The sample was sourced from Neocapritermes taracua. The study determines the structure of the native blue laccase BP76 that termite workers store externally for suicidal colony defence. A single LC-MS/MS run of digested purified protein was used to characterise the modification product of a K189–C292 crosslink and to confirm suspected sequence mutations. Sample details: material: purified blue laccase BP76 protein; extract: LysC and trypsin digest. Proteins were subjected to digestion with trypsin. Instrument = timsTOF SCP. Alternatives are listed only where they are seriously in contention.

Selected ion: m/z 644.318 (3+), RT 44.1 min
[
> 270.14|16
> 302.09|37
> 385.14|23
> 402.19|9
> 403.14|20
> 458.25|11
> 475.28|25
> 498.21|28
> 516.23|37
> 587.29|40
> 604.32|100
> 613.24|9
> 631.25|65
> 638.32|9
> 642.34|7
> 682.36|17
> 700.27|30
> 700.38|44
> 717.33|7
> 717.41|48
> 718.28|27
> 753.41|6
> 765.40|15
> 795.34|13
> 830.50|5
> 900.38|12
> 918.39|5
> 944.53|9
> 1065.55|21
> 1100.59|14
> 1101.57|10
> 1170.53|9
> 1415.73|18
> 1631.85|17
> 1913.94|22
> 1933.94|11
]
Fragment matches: y4 = 475.28, y5 = 604.32, y6 = 717.41, y7 = 830.50, y8 = 944.53, b4 = 385.14, b5 = 498.21, b6 = 613.24, b7 = 700.27, b9 = 900.38, y4-NH3 = 458.25, y5-NH3 = 587.29, y6-NH3 = 700.38, y10-H2O = 1100.59, y10-NH3 = 1101.57, y13-H2O = 1415.73, y14-NH3++ = 765.40, b8-H2O = 795.34, parent-H2O+++ = 638.32
Peptide call: N[Ammonia-loss]GETLDSISSNLLETNLK
Confidence: 65%
Could also be: something else 35%
Precursor neutral mass: 1929.932 Da